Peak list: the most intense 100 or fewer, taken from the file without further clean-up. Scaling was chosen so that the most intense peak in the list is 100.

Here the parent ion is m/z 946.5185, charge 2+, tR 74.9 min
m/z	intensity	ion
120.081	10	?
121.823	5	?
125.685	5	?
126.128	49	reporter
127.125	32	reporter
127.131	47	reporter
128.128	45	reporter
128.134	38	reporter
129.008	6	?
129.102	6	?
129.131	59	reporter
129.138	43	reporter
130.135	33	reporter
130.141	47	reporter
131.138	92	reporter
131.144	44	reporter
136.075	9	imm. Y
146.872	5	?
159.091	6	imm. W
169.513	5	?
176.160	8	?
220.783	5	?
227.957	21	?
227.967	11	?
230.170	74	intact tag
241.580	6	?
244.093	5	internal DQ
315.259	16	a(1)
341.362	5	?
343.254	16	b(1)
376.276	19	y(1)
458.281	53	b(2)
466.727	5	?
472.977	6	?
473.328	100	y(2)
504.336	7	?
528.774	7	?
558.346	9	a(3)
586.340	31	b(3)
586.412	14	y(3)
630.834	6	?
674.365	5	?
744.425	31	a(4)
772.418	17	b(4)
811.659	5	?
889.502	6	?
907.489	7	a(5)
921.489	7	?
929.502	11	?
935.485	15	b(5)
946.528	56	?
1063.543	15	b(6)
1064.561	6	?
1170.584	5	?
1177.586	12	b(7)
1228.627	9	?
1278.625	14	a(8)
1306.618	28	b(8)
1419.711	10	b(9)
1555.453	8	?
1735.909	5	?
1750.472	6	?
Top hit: (tmt)-LDQWYQNELPK(tmt) - 99%
Mass error: -1.1 ppm; Explained intensity: 80%; Cleavages seen: 10 of 10; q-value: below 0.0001; Residues whose order the peaks leave open: none

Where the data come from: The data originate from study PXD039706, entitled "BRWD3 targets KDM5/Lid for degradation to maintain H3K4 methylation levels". Species sampled: Drosophila melanogaster. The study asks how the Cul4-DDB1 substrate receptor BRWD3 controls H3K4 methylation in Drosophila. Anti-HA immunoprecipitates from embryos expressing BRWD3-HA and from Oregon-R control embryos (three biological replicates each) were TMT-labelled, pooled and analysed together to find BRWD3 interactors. The digestion used trypsin. Data were collected with HCD fragmentation on Orbitrap Fusion.